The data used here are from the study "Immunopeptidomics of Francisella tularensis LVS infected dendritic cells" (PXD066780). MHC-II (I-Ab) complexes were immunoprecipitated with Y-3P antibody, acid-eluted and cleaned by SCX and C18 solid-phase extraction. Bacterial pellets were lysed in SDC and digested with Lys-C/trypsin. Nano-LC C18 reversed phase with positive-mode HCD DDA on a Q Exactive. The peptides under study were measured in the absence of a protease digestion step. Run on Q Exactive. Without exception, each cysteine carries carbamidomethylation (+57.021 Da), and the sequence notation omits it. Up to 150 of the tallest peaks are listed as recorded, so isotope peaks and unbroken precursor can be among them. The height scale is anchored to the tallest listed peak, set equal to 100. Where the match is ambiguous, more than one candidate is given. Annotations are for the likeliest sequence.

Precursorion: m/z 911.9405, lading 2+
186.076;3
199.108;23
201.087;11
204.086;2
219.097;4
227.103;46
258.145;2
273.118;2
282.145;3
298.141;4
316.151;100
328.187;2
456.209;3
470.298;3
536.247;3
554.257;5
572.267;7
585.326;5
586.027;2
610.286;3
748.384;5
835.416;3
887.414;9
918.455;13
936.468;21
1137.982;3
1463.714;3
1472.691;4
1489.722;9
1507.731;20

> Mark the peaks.
219.10  y2
316.15  y3
887.41  y9
258.15  b2
470.30  b4
585.33  b5
748.38  b6
835.42  b7
936.47  b8
1507.73  b14
201.09  y2-H2O
298.14  y3-H2O
456.21  y5-H2O
918.46  b8-H2O
1489.72  b14-H2O
199.11  int. TP
227.10  int. PE
273.12  int. TNG
328.19  int. VLD
572.27  int. PTTNGT

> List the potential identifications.
KEVLDYSTPTTNGTPEA
P(correct): 99%